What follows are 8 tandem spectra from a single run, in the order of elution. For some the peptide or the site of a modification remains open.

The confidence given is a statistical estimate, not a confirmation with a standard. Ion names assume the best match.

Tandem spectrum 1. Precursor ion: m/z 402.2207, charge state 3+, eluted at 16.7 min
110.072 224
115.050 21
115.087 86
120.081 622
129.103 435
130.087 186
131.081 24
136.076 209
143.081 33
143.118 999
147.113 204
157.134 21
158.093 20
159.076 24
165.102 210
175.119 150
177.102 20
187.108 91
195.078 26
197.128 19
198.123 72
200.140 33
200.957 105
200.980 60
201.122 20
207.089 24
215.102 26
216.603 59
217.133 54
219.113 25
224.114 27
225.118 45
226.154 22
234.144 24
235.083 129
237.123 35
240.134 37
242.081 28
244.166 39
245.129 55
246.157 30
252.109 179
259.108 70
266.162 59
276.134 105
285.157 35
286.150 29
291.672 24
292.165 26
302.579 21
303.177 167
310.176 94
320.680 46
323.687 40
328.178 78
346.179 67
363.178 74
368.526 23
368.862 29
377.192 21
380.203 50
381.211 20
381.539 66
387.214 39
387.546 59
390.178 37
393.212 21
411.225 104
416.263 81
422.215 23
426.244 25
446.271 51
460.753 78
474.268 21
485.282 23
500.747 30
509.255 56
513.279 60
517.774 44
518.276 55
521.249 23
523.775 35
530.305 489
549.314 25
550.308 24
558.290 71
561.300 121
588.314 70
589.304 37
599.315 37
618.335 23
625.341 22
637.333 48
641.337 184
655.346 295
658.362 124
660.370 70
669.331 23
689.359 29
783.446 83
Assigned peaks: y1 +K 147.113, y2 +Y 310.176, y3 +T 411.225, y4 +F 558.290, y5 +P 655.346, y5(2+) 328.178, y6 +K 783.446, y7(2+) +H 460.753, y8(2+) +N 517.774, b2 +(cam)-LN 285.157, b3 +H 422.215, b4 +K 550.308, y1-H2O 129.103, y1-NH3 130.087, y2-H2O 292.165, y3-H2O 393.212, y5-H2O 637.333, y8-NH3(2+) 509.255, a1 143.118, int PF-CO 217.133, int NH-CO 224.114, int KP 226.154, int PF 245.129, int NH 252.109, int HK 266.162, int PFT 346.179, int NHK 380.203, int KPFT 474.268, immonium H 110.072, immonium F 120.081, immonium Y 136.076, y8(2+) isotope 518.276
Ranking:
#1 (cam)-LNHKPFTYK (prob. 80%)
Neutral mass: 1203.640 Da

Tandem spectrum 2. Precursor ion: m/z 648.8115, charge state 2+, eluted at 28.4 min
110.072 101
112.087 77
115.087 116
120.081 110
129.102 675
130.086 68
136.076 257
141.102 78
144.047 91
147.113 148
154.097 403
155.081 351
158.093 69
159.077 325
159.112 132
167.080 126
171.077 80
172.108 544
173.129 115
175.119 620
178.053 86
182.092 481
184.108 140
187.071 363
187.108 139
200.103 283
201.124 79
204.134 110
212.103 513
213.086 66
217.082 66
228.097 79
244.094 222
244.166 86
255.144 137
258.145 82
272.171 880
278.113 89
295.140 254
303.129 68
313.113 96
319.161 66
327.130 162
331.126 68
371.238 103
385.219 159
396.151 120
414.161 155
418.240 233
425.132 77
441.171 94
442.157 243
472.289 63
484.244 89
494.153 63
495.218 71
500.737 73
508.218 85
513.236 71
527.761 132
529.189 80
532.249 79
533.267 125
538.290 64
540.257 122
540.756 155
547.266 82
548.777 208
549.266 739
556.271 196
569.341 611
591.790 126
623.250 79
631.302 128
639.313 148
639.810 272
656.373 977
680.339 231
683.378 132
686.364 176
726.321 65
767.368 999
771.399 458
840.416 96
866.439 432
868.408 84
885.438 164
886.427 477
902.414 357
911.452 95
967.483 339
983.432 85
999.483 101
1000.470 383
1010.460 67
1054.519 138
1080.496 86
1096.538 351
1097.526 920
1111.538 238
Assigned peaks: y1 +R 175.119, y2 +P 272.171, y3 +V 371.238, y4 +T 472.289, y5 +P 569.341, y6 +S 656.373, y7 +D 771.399, y8 +N(deam) 886.427, y9 +N 1000.470, y9(2+) 500.737, y10 +P 1097.526, y10(2+) 549.266, b2 +QA 200.103, y1-NH3 158.093, y2-NH3 255.144, y8-H2O 868.408, y10-NH3 1080.496, y10-H2O(2+) 540.257, y10-NH3(2+) 540.756, b2-H2O 182.092, b5-H2O 508.218, a2 172.108, parent-H2O(2+) 639.810, int TV-CO 173.129, int PN-CO 184.108, int TV 201.124, int PN 212.103, int PNN(deam) 327.130, int PNN(deam)D 442.157, int PNN(deam)DS 529.189, immonium R-NH3 112.087
Ranking:
#1 QAPNN(deam)DSPTVPR (prob. 85%)
#2 QAPN(deam)NDSPTVPR (prob. 10%)
Localization is not certain.
Formula: C53H85N17O21
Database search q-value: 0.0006
Neutral mass: 1295.608 Da

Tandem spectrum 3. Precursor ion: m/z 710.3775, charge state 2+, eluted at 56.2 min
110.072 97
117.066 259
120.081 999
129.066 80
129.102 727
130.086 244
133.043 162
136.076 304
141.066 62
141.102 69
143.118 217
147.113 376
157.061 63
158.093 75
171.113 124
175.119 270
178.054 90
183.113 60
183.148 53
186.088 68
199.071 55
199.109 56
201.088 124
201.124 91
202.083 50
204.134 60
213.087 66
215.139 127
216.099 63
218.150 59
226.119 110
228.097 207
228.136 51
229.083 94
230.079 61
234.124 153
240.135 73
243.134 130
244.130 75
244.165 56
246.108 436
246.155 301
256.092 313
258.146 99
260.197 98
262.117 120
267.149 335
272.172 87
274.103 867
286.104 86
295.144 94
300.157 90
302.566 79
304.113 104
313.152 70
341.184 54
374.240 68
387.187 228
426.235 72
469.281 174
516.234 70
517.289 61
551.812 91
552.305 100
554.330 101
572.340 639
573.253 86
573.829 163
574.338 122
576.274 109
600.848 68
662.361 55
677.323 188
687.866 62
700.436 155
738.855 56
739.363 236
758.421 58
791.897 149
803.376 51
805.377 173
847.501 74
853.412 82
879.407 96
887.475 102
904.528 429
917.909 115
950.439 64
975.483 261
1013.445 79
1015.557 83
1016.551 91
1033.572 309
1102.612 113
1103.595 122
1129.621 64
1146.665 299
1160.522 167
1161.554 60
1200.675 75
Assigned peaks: y1 +K 147.113, y2 +L 260.197, y3 +N 374.240, y5 +PT 572.340, y6 +K 700.436, y7 +F 847.501, y8 +G 904.528, y9 +E 1033.572, y9(2+) 517.289, y10 +L 1146.665, y10(2+) 573.829, b2 +(cam)-SE 274.103, b3 +L 387.187, b4 +E 516.234, b5 +G 573.253, y1-H2O 129.102, y1-NH3 130.086, y5-H2O 554.330, y9-H2O 1015.557, y9-NH3 1016.551, y10-NH3 1129.621, b2-H2O 256.092, a1 117.066, a2 246.108, int PT-CO 171.113, int PT 199.109, int EL-CO 215.139, int TN 216.099, int NL 228.136, int EL 243.134, int LEG 300.157, int PTN 313.152, int PTNL 426.235, immonium F 120.081
Ranking:
#1 (cam)-SELEGFKPTNLK (prob. 65%)
#2 SE(cam)LEGFKPTNLK (prob. 10%)
Localization is not certain.
Neutral mass: 1418.740 Da

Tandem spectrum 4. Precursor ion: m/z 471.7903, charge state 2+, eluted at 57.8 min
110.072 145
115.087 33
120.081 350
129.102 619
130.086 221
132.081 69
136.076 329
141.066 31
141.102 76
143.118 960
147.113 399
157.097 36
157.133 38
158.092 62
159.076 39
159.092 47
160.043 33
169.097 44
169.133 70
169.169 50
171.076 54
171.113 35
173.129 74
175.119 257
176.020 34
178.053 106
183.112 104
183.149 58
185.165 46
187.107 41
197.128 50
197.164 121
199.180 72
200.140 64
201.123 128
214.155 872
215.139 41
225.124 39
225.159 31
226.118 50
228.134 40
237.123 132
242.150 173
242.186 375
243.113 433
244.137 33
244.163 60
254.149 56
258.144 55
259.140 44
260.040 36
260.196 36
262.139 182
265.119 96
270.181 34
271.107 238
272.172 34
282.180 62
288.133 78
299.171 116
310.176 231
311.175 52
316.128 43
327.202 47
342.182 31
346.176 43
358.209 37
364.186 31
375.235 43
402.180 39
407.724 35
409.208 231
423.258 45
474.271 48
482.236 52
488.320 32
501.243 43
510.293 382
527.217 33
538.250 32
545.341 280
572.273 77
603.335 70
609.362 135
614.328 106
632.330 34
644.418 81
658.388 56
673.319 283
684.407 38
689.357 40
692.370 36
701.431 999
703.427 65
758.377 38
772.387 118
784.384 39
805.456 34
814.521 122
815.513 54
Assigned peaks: y1 +R 175.119, y3 +VT 375.235, y4 +L 488.320, y5 +G 545.341, y7 +GV 701.431, y8 +L 814.521, b2 +(cam)-AL 242.150, b3 +G 299.171, y1-NH3 158.092, y2-NH3 259.140, y3-NH3 358.209, y7-NH3 684.407, a2 214.155, int LGV 270.181, int LGVG 327.202
Ranking:
#1 (cam)-ALGVGLVTR (prob. 75%)
Neutral mass: 941.566 Da

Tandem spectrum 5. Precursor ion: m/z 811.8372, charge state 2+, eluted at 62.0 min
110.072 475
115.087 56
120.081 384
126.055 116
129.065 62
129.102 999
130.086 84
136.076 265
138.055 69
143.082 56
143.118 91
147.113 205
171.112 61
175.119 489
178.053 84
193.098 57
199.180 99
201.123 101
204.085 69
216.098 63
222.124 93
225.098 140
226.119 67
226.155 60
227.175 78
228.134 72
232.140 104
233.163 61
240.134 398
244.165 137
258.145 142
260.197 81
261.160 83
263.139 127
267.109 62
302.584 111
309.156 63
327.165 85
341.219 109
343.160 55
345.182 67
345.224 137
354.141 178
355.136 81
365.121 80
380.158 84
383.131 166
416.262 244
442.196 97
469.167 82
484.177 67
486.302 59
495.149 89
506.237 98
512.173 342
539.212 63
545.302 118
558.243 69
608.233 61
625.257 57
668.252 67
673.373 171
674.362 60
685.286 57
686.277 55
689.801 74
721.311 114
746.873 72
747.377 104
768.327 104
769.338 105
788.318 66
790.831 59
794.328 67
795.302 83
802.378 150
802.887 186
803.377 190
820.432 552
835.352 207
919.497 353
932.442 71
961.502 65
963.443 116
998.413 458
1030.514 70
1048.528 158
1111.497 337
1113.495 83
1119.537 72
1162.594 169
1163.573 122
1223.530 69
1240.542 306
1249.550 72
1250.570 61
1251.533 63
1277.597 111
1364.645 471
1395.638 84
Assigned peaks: y1 +R 175.119, y4 +MHD 558.243, y5 +Y 721.311, y6 +N 835.352, y7 +Y 998.413, y8 +I 1111.497, y9 +E 1240.542, b3 +(carb)-DSH 383.131, b4 +E 512.173, b5 +I 625.257, b6 +Y 788.318, b3-H2O 365.121, a3 355.136, a4 484.177, int SHE 354.141, immonium H 110.072, immonium Y 136.076
Ranking:
#1 (carb)-DSHEIYNYMHDR (prob. 55%)
Neutral mass: 1621.660 Da

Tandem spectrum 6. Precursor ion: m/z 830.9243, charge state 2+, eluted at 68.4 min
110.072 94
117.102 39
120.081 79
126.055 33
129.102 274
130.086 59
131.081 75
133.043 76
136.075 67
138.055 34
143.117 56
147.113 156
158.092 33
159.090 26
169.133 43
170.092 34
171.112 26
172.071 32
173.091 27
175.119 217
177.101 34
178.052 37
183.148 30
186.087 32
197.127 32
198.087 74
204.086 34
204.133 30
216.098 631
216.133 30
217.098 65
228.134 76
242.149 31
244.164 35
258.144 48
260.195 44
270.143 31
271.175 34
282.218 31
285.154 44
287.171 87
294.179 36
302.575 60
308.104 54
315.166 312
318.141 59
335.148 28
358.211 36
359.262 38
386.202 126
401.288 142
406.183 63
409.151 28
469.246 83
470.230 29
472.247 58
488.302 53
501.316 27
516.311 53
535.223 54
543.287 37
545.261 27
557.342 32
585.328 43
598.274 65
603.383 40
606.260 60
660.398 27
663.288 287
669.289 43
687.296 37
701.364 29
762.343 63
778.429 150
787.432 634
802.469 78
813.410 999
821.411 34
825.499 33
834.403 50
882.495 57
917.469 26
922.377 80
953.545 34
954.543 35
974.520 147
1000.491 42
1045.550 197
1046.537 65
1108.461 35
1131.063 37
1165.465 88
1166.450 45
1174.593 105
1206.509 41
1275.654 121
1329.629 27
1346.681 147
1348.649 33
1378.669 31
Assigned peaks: y1 +K 147.113, y2 +L 260.195, y3 +V 359.262, y4 +E 488.302, y7 +TNV 802.469, y9 +GD 974.520, y10 +A 1045.550, y11 +E 1174.593, y12 +T 1275.654, y13 +A 1346.681, b2 +(cam)-TG 216.098, b3 +V 315.166, b4 +A 386.202, y1-H2O 129.102, y1-NH3 130.086, y13-NH3 1329.629, b2-H2O 198.087, b5-H2O 469.246, b6-H2O 598.274, a1 131.081, a3 287.171, a4 358.211, int GVA 228.134
Ranking:
#1 (cam)-TGVATEAGDTNVEVLK (prob. 70%)
Neutral mass: 1659.834 Da

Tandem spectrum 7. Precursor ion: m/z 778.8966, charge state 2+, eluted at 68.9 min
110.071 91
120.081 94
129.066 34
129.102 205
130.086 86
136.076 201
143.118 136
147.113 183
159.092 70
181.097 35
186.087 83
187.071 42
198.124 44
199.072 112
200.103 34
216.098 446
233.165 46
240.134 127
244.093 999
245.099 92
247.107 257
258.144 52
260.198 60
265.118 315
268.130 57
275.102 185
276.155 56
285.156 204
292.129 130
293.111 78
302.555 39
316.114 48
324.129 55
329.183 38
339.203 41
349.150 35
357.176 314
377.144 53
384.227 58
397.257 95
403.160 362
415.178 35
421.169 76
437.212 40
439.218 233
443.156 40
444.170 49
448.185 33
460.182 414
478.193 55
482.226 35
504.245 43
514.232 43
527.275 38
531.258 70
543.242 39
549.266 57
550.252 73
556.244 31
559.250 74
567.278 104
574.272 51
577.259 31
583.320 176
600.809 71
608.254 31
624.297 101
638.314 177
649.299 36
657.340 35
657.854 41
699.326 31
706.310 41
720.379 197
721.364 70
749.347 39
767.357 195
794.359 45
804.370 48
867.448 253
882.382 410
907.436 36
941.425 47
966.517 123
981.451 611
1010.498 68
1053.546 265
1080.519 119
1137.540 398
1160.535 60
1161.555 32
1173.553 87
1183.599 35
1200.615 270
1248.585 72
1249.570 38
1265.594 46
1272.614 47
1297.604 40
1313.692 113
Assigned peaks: y1 +K 147.113, y2 +L 260.198, y3 +H 397.257, y5 +GE 583.320, y6 +H 720.379, y7 +F 867.448, y8 +V 966.517, y9 +S 1053.546, y9(2+) 527.275, y10 +F 1200.615, y10(2+) 600.809, y11 +I 1313.692, b2 +GE(cam) 244.093, b3 +I 357.176, b4 +F 504.245, b10 1160.535, b11 +H 1297.604, b11(2+) 649.299, y1-H2O 129.102, y1-NH3 130.086, y10-NH3 1183.599, a2 216.098, a3 329.183, int HGE 324.129, int GEHL 437.212, immonium H 110.071, immonium F 120.081
Ranking:
#1 GE(cam)IFSVFHGEHLK (prob. 45%)
#2 (cam)-GEIFSVFHGEHLK (prob. 25%)
Localization is not certain.
Neutral mass: 1555.779 Da

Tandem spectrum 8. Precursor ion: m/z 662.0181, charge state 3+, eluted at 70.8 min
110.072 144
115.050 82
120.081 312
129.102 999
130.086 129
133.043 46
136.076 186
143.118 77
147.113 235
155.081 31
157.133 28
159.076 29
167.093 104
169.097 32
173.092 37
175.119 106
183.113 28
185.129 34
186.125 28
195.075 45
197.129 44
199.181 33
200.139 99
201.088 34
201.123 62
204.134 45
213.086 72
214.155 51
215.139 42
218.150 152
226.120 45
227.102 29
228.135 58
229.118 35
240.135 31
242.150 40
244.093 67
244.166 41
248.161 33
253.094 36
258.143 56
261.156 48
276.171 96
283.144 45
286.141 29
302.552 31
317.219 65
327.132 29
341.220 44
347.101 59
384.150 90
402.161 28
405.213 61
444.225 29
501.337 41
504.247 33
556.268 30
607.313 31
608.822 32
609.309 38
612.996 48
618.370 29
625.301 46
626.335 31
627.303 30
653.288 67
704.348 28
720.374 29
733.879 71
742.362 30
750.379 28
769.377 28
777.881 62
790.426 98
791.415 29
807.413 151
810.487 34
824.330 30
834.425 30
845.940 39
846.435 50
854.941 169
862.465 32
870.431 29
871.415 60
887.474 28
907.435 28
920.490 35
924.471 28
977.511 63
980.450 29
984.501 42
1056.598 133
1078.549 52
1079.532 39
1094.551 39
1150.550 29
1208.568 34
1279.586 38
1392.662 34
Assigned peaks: y1 +K 147.113, y2 +A 218.150, y3 +V 317.219, y5 +AL 501.337, y10 1056.598, y13(2+) +SEH(cam) 733.879, y14(2+) +I 790.426, y15(2+) +E 854.941, y16(3+) +K 612.996, b2 +FK 276.171, b3 +E 405.213, b12(2+) 742.362, b13(2+) +A 777.881, b14(2+) +L 834.425, y1-H2O 129.102, y1-NH3 130.086, y2-H2O 200.139, y2-NH3 201.123, y15-H2O(2+) 845.940, y15-NH3(2+) 846.435, b8-H2O(2+) 504.247, int PETIDA 627.303, immonium H 110.072, immonium F 120.081
Ranking:
#1 FKEISEH(cam)PETIDALVAK (prob. 50%)
#2 FKEISE(cam)HPETIDALVAK (prob. 20%)
Localization is not certain.
Neutral mass: 1983.032 Da

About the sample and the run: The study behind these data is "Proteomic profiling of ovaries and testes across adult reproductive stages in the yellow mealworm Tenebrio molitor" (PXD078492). The sample material stems from Tenebrio molitor. Sample conditions: material: ovary; time: 1 days post-eclosion. The sample was digested using trypsin. Instrument and fragmentation method: Q Exactive HF, HCD.